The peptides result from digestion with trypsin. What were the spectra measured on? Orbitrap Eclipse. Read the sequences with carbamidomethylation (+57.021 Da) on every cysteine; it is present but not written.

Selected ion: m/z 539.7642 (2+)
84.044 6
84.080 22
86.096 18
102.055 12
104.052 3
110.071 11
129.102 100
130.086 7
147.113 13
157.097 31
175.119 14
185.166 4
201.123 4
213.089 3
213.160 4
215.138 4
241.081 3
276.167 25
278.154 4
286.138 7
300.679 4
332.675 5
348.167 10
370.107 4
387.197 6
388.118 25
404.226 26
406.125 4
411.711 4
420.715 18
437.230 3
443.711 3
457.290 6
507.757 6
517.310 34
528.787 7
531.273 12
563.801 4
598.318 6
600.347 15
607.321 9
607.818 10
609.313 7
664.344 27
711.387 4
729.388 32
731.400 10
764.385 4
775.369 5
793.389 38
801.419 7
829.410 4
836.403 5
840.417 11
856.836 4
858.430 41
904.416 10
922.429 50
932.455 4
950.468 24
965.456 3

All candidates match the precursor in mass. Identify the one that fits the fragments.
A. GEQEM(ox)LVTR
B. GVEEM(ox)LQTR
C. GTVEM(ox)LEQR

Candidate B, GVEEM(ox)LQTR.

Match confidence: confident, 99%
Explained peaks: imm. E-H2O (84.044); imm. L/I (86.096); imm. E (102.055); imm. M (104.052); a2 (129.102); b2 (157.097); y1 (175.119); y2 (276.167); b3 (286.138); y5-CH4SO++ (300.679); y5++ (332.675); y3-NH3 (387.197); int(EEM(ox)-H2O) (388.118); y3 (404.226); int(EEM(ox)) (406.125); y4 (517.310); y5-CH4SO (600.347); y5 (664.344); y6-CH4SO (729.388); y6-H2O (775.369); y6 (793.389); y7-CH4SO (858.430); b8 (904.416); y7 (922.429)